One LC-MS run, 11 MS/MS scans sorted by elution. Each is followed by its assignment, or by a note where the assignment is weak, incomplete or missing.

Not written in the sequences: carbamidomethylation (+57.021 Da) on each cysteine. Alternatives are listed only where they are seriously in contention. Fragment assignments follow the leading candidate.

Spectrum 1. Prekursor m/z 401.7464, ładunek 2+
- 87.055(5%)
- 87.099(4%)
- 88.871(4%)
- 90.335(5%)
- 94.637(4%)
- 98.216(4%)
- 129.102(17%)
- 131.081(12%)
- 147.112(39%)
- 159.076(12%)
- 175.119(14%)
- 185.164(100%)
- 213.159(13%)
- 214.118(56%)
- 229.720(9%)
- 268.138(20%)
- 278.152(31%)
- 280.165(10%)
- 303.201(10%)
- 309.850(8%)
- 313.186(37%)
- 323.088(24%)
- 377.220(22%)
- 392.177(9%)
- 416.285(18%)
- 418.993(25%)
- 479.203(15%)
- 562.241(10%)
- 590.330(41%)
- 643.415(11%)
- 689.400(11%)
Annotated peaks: 147.112 is y1, 278.152 is y2, 377.220 is y3, 590.330 is y5, 689.400 is y6, 213.159 is b2, 129.102 is y1-H2O, 185.164 is a2, 214.118 is internal VN, 313.186 is internal VNV, 87.055 is imm(N)
Call: LVNVVMK
Est. probability: 0.98
Bonds covered: 5 of 6; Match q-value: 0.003; Protein's organism: Mycolicibacterium smegmatis; Precursor neutral mass: 801.478 Da

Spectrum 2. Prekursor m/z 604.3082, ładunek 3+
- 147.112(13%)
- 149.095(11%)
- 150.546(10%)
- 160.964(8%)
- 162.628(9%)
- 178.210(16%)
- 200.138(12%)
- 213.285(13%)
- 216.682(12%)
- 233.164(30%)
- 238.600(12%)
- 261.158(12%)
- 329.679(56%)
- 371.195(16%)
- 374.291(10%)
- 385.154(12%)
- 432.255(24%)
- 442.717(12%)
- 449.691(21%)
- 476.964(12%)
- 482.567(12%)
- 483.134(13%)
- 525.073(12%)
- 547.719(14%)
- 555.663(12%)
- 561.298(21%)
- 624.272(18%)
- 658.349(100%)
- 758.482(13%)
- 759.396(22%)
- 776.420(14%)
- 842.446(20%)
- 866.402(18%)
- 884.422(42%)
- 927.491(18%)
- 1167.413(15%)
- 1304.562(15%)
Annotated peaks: 432.255 is y4, 561.298 is y5, 658.349 is y6, 329.679 is y6^2, 759.396 is y7, 927.491 is y9, 261.158 is b2, 884.422 is b8, 442.717 is b8^2, 371.195 is y7-H2O^2, 233.164 is a2
Call: FIISHNGDPATPEGISR
Est. probability: 0.90
Bonds covered: 6 of 16; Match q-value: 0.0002; Protein's organism: Mycolicibacterium smegmatis; Precursor neutral mass: 1809.903 Da

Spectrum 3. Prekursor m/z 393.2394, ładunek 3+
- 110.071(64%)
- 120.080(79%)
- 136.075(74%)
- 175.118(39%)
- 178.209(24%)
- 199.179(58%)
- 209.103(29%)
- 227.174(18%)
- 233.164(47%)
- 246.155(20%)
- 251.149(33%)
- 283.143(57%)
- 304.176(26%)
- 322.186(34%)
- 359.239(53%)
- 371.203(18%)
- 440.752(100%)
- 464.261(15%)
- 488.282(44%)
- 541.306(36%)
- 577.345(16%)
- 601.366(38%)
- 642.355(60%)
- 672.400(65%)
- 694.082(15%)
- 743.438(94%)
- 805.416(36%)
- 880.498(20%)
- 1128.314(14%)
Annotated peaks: 175.118 is y1, 246.155 is y2, 359.239 is y3, 488.282 is y4, 601.366 is y5, 672.400 is y6, 743.438 is y7, 880.498 is y8, 440.752 is y8^2, 577.345 is b6, 209.103 is internal HA, 251.149 is internal LH, 322.186 is internal ALH, 110.071 is imm(H)
Call: IALHAALELAR
Est. probability: 0.99
Bonds covered: 8 of 10; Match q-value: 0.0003; Protein's organism: Mycolicibacterium smegmatis; Precursor neutral mass: 1176.696 Da
Likely interfering peptide: ILFYTGLSHK, 3+, precursor 393.56. Ions: 227.174 is b2, 371.203 is y3, 541.306 is y5, 642.355 is y6, 805.416 is y7

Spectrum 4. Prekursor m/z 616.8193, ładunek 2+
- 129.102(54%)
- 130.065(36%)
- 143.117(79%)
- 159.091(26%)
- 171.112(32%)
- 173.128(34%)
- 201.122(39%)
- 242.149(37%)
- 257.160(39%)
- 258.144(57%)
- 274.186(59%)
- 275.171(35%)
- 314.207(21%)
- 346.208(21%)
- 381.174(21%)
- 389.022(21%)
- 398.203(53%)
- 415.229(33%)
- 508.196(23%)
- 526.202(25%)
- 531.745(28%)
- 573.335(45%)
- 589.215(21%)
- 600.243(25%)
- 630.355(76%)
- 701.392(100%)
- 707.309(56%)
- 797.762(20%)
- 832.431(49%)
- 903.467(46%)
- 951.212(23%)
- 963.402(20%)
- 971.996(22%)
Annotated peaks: 274.186 is y2, 573.335 is y5, 630.355 is y6, 701.392 is y7, 832.431 is y8, 903.467 is y9, 201.122 is b2, 257.160 is y2-NH3, 173.128 is a2, 242.149 is internal AGL
Call: ISEAMAGLADVR
Est. probability: 0.99
Bonds covered: 7 of 11; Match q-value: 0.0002; Precursor neutral mass: 1231.624 Da

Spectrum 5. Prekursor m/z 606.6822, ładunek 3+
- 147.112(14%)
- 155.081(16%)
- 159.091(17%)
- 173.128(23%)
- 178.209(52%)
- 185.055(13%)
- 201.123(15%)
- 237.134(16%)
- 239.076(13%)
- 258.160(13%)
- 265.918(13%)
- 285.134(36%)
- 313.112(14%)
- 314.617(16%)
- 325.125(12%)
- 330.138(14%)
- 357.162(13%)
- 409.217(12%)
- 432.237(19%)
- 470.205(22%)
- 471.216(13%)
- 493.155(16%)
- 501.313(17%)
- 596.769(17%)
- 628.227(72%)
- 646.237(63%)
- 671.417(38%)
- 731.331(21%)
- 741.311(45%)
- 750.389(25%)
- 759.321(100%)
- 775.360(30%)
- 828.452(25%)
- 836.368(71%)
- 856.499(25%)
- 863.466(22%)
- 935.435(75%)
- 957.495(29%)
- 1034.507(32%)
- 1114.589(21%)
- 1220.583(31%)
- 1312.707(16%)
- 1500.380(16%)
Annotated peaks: 501.313 is y5, 671.417 is y7, 856.499 is y9, 750.389 is b6, 863.466 is b7, 432.237 is b7^2
Call: HRVDELIVNAGLVAGVR
Est. probability: 0.90
Bonds covered: 5 of 16; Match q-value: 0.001; Protein's organism: Mycolicibacterium smegmatis; Precursor neutral mass: 1817.025 Da

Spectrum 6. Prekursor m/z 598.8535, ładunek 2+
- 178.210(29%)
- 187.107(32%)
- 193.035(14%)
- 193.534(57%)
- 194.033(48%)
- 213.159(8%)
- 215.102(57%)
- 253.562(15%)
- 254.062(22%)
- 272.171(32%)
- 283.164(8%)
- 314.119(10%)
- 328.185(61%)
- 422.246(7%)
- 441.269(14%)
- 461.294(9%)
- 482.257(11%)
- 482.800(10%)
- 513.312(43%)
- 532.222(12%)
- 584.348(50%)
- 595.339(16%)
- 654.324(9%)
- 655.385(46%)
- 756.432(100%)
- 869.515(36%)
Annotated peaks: 272.171 is y2, 513.312 is y5, 584.348 is y6, 655.385 is y7, 756.432 is y8, 869.515 is y9, 215.102 is b2, 328.185 is b3, 441.269 is b4, 482.800 is y10-H2O^2, 595.339 is b6-H2O, 187.107 is a2, 213.159 is internal VL
Call: DVLLTAAGAIPR
Est. probability: 0.99
Bonds covered: 7 of 11; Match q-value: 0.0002; Protein's organism: Mycolicibacterium smegmatis; Precursor neutral mass: 1195.692 Da

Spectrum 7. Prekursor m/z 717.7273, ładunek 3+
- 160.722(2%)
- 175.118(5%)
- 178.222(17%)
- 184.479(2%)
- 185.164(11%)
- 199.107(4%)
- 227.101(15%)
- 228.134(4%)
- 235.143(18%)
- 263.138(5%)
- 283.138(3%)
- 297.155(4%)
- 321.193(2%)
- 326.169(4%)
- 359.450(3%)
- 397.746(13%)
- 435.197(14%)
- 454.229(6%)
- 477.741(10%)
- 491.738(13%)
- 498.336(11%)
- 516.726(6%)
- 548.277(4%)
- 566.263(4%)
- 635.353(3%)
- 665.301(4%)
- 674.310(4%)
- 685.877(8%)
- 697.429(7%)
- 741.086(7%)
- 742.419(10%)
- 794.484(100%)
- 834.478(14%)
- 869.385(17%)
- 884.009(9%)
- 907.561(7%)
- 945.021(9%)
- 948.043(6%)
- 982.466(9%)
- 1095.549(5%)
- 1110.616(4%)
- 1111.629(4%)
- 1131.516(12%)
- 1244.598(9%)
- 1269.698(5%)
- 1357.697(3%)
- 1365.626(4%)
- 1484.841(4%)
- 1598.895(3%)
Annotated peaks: 175.118 is y1, 498.336 is y4, 697.429 is y6, 794.484 is y7, 397.746 is y7^2, 907.561 is y8, 945.021 is y18^2, 263.138 is b2, 1131.516 is b11, 566.263 is b11^2, 1244.598 is b12, 1357.697 is b13, 235.143 is a2, 228.134 is internal NI, 297.155 is internal PAQ
Call: VYPSAGHSFANILPAQPLLR
Est. probability: 0.90
Bonds covered: 7 of 19; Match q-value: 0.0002; Protein's organism: Mycolicibacterium smegmatis; Precursor neutral mass: 2150.160 Da

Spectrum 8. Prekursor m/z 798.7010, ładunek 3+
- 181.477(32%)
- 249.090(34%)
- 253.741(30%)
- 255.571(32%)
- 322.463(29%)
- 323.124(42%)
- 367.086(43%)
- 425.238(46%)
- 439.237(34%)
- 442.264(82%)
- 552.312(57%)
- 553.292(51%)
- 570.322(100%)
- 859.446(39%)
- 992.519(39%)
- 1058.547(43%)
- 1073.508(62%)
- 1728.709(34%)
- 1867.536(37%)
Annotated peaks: 859.446 is y7, 1058.547 is y9, 1073.508 is y19^2, 249.090 is b2
Call: TM(+15.99)GTQADYSHEVAQIIDDEVR
Est. probability: 0.60
Precursor neutral mass: 2393.081 Da

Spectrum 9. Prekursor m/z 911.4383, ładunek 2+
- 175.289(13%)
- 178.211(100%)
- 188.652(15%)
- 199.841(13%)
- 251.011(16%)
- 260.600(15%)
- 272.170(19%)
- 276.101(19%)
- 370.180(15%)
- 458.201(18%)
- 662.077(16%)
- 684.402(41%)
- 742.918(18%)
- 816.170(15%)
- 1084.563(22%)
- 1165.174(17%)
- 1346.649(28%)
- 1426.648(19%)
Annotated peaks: 684.402 is y6, 1084.563 is y10, 1346.649 is y12, 276.101 is b2, 458.201 is b4-H2O
Call: M(+15.99)QTVFDADVDPALLDR
Est. probability: 0.90
Bonds covered: 4 of 15; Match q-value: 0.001; Protein's organism: Mycolicibacterium smegmatis; Precursor neutral mass: 1820.862 Da

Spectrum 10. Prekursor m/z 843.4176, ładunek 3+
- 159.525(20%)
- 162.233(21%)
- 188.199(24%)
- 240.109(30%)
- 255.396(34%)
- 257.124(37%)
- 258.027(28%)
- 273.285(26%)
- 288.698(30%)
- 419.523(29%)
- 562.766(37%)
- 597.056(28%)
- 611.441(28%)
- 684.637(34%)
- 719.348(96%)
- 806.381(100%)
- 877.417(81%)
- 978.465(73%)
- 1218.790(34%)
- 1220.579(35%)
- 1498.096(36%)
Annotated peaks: 719.348 is y6, 806.381 is y7, 877.417 is y8, 978.465 is y9, 1220.579 is y11, 562.766 is b10^2, 257.124 is internal QQ
Call: THDVNSTLQQIAELTASGCDIVR
Est. probability: 0.90
Bonds covered: 6 of 22; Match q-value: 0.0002; Protein's organism: Mycolicibacterium smegmatis; Precursor neutral mass: 2527.231 Da

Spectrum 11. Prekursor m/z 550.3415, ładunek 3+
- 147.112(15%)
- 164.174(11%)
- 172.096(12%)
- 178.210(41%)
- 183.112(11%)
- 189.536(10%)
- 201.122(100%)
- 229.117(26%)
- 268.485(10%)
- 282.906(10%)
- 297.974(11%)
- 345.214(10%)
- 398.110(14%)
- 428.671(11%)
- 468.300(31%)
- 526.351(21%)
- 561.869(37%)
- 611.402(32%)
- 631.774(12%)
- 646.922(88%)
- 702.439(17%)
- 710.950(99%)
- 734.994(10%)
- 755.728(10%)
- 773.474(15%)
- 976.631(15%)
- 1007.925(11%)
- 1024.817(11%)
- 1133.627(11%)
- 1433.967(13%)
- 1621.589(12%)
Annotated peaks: 147.112 is y1, 526.351 is y10^2, 561.869 is y11^2, 611.402 is y12^2, 646.922 is y13^2, 710.950 is y14^2, 229.117 is b2, 702.439 is y14-NH3^2, 201.122 is a2
Call: DLQAVAALRPILAAVK
Est. probability: 0.90
Bonds covered: 6 of 15; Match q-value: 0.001; Protein's organism: Mycolicibacterium smegmatis; Precursor neutral mass: 1648.003 Da

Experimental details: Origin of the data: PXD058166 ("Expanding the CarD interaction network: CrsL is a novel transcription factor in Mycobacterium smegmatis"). The material is from Mycolicibacterium smegmatis. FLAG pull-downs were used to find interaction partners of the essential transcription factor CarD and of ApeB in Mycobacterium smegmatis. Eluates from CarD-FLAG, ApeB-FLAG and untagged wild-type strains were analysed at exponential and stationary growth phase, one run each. Sample conditions: material: cells; genotype: wild type (untagged); time: stationary phase (24 h); medium: Middlebrook 7H9 with 0.2% glycerol and 0.05% Tween 80; extract: anti-FLAG immunoprecipitation eluate. Enzymatic digestion was performed using trypsin. Run on Orbitrap Fusion Lumos, fragmented with HCD.